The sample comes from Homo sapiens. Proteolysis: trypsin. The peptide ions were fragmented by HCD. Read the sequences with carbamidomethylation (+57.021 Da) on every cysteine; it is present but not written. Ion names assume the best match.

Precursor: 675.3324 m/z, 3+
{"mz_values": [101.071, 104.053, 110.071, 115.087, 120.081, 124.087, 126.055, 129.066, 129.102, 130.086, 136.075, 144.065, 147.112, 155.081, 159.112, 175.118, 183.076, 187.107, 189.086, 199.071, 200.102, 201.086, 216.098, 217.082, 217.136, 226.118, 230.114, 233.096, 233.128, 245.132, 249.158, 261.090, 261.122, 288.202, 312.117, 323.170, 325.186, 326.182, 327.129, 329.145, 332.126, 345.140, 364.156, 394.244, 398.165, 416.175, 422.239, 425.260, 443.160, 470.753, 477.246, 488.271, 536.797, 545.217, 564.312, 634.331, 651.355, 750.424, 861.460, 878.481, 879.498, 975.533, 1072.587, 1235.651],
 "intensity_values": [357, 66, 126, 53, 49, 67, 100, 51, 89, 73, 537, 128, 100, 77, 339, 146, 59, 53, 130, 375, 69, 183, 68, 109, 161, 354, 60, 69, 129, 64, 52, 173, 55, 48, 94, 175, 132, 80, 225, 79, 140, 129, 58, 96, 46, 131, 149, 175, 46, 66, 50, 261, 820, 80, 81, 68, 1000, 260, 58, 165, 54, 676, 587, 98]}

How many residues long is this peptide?
17 residues.

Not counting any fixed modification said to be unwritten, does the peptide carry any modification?
Negative.

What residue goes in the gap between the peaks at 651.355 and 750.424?
The peaks are 99.069 apart, matching valine (V) with residue mass 99.068.

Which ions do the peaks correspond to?
y(1) = 175.12; y(2) = 288.20; y(3) = 425.26; y(5) = 651.36; y(5)++ = 326.18; y(6) = 750.42; y(7) = 878.48; y(8) = 975.53; y(8)++ = 488.27; y(9) = 1072.59; y(9)++ = 536.80; y(10) = 1235.65; b(2) = 217.08; b(3) = 345.14; b(4) = 416.18; b(5) = 545.22; y(5)-NH3 = 634.33; y(7)-NH3 = 861.46; b(2)-H2O = 199.07; b(3)-H2O = 327.13; b(4)-H2O = 398.17; a(2) = 189.09; internal AE-H2O = 183.08; internal QA = 200.10; internal AE = 201.09; internal MI-CO = 217.14; internal PQ = 226.12; internal TQ = 230.11; internal EM-CO = 233.10; internal YP-CO = 233.13; internal MI = 245.13; internal EM = 261.09; internal YP = 261.12; internal PPQ = 323.17; internal PQV = 325.19; internal QAE = 329.15; internal AEM = 332.13; internal PPQV = 422.24; internal PEHL = 477.25; immonium Q = 101.07; immonium M = 104.05; immonium H = 110.07; immonium Y = 136.08

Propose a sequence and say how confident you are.
DTQAEMIYPPQVPEHLR, very high

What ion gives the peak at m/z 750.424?
Identity of m/z 750.424: y(6) - the last 6 residues (VPEHLR), charge 1+.

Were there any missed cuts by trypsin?
Zero missed sites.